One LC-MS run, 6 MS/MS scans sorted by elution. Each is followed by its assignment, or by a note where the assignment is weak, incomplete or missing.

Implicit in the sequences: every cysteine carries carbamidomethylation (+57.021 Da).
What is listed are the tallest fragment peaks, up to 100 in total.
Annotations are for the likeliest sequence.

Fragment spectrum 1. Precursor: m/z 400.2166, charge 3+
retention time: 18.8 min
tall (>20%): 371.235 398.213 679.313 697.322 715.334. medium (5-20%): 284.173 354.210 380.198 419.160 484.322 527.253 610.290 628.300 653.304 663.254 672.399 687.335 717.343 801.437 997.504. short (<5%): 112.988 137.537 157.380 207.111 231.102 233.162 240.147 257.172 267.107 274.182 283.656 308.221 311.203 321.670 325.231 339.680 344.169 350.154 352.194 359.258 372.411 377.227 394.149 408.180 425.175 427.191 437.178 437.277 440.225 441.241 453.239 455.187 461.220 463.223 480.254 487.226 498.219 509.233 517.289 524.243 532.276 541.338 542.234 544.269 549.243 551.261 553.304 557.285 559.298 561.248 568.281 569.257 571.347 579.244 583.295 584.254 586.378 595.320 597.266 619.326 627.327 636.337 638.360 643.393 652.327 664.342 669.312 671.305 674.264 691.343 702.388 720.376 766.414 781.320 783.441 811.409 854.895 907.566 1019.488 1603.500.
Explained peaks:
y2	274.182
y3	371.235
y4	484.322
y5	571.347
y6	672.399
y7	801.437
b3	398.213
b4	527.253
b5	628.300
b6	715.334
y3-NH3	354.210
y9-H2O 2+	517.289
b3-H2O	380.198
b5-H2O	610.290
b6-H2O	697.322
a2	233.162
a6	687.335
int HE	267.107
Proposed peptides: {"FLHETSLPVR": "99%"}

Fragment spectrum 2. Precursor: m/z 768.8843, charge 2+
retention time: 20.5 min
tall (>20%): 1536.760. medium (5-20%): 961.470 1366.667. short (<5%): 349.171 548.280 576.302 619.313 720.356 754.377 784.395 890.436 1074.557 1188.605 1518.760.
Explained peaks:
y3	349.171
y8	890.436
y9	961.470
y10	1074.557
y11 2+	619.313
y12	1366.667
b5	576.302
b7	784.395
b11	1188.605
parent	1536.760
Proposed peptides: {"VAEYLAHGYAISDK": "99%"}

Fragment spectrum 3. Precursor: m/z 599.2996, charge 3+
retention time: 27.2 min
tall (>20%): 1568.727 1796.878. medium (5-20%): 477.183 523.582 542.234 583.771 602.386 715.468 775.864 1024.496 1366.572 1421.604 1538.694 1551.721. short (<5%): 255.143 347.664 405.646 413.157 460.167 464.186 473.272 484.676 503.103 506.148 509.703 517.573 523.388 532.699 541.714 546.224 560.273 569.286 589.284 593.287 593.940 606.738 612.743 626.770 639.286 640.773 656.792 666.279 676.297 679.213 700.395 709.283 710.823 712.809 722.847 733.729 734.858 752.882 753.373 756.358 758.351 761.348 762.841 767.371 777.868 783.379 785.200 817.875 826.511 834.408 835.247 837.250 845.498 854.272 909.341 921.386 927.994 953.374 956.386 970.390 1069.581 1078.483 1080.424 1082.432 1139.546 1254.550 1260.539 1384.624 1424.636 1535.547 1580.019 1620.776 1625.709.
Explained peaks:
y6	602.386
y7	715.468
y10	1139.546
y14	1568.727
y14 3+	523.582
b7 2+	413.157
b8	953.374
b8 2+	477.183
b14 2+	775.864
y8-NH3	826.511
y14-NH3	1551.721
b9-NH3 2+	532.699
parent-H2O 3+	593.287
Proposed peptides: {"VKPANFDQQLGVSIVK and an iron(III) ion in place of three protons (+52.911 Da), position not fixed by the fragments": "40%"}

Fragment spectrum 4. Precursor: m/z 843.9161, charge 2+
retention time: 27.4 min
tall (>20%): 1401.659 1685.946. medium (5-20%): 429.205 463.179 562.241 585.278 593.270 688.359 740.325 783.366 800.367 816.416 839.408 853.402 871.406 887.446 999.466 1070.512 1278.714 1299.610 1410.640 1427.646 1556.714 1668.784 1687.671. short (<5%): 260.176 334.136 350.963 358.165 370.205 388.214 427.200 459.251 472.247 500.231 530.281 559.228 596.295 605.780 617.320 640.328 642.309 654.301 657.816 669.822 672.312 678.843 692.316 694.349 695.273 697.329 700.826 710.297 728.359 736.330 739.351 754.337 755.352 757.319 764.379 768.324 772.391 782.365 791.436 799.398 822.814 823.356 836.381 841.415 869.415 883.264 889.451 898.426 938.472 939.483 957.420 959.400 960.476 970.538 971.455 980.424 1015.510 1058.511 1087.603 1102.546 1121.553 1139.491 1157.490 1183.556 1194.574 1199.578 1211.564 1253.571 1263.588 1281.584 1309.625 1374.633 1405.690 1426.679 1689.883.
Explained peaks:
y3	388.214
y4	459.251
y5	530.281
y6	617.320
y7	688.359
y8	816.416
y9	887.446
y10	1015.510
y11	1102.546
b3	358.165
b5	585.278
b6	672.312
b7	800.367
b8	871.406
b9	999.466
b10	1070.512
b13	1299.610
b14	1427.646
y3-H2O	370.205
y8-NH3	799.398
y12-NH3	1199.578
y14-H2O	1426.679
y15-NH3	1556.714
b6-H2O	654.301
b7-H2O	782.365
b8-H2O	853.402
b12-NH3	1211.564
b13-H2O	1281.584
b14-NH3	1410.640
Proposed peptides: {"IEDLNSQAQASAAQQL": "99%"}

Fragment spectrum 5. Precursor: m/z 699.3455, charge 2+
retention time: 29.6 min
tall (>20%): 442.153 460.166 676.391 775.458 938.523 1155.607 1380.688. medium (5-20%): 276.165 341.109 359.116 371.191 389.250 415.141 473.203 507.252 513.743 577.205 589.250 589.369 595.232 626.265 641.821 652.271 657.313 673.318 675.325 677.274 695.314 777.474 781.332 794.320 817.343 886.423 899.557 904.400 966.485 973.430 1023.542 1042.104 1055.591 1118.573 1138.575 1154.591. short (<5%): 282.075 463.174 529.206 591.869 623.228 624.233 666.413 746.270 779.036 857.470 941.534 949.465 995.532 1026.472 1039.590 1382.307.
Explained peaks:
y2	276.165
y3	389.250
y5	589.369
y6	676.391
y7	775.458
y8	938.523
y9	1039.590
y10	1154.591
y11 2+	641.821
b3	359.116
b4	460.166
b5	623.228
b3-H2O	341.109
b4-H2O	442.153
a5	595.232
Proposed peptides: {"DQDTYVSSIITR": "99%"}

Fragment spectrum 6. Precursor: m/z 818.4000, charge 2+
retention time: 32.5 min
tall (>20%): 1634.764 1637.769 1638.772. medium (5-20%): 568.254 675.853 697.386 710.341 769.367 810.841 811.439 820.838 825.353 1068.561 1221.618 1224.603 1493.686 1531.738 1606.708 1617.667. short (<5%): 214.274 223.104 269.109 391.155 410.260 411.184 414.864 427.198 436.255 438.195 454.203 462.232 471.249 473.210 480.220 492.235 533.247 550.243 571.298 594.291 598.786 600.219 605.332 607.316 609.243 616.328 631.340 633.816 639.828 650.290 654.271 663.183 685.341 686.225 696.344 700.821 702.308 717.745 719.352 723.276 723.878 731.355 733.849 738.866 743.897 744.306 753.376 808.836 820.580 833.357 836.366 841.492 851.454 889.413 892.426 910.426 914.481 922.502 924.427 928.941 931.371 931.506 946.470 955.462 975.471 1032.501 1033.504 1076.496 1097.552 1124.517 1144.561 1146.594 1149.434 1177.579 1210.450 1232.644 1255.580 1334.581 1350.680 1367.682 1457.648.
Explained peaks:
y2	269.109
y5	568.254
y7	825.353
y8	924.427
y10	1124.517
b8	811.439
b10	1068.561
b13	1367.682
y5-H2O	550.243
b9-H2O	922.502
b13-NH3	1350.680
Proposed peptides: {"VLLGEAEVEQPTTSY": "50%"}

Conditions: The biological material was derived from Periconia digitata. The protein sample was treated with trypsin for digestion. Instrument = timsTOF Pro.